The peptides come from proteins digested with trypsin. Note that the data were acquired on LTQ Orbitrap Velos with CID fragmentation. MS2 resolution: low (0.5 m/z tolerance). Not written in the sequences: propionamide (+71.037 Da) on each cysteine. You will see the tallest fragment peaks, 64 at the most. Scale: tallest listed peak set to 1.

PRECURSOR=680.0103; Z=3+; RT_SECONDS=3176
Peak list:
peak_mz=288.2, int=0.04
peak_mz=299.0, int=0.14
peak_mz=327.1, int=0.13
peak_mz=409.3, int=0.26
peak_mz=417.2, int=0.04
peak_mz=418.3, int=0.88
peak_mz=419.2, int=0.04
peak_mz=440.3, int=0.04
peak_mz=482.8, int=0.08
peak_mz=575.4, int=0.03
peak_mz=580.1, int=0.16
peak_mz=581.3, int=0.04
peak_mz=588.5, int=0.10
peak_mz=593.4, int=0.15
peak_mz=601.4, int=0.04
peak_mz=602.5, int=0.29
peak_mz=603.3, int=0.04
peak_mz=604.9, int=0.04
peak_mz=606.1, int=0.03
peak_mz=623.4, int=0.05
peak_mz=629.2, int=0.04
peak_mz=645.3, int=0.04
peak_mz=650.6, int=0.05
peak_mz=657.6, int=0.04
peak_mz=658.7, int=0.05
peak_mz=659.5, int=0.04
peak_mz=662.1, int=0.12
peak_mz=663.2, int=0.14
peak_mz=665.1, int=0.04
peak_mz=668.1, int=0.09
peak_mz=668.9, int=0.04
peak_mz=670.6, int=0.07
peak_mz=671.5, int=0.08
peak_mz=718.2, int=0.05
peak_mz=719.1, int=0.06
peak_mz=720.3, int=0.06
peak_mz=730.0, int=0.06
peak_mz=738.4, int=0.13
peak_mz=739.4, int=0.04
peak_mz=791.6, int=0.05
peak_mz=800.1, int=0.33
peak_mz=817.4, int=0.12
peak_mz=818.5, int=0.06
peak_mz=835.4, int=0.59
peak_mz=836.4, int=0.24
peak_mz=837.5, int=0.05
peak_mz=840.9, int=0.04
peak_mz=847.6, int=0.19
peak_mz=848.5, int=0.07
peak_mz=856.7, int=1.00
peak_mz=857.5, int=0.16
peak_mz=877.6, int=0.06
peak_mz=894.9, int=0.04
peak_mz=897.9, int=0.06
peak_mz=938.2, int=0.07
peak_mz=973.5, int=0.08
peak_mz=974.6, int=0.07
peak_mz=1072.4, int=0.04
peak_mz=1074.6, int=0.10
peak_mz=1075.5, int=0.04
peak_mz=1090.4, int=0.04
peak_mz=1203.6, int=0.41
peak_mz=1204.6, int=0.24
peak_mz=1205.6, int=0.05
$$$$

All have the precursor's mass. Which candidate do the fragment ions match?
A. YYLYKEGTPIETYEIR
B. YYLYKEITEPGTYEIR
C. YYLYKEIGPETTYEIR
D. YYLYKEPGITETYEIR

Selected: B, YYLYKEITEPGTYEIR.

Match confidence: 99%
Peak labels:
  288.2 y2
  417.2 y3
  738.4 y6
  835.4 y7
  418.3 y7 2+
  482.8 y8 2+
  800.1 y13 2+
  856.7 y14 2+
  327.1 b2
  440.3 b3
  973.5 b7
  1074.6 b8
  1203.6 b9
  602.5 b9 2+
  730.0 b12 2+
  817.4 y7-H2O
  847.6 y14-H2O 2+
  593.4 b9-H2O 2+
  739.4 y6 M+1
  836.4 y7 M+1
  1075.5 b8 M+1
  1204.6 b9 M+1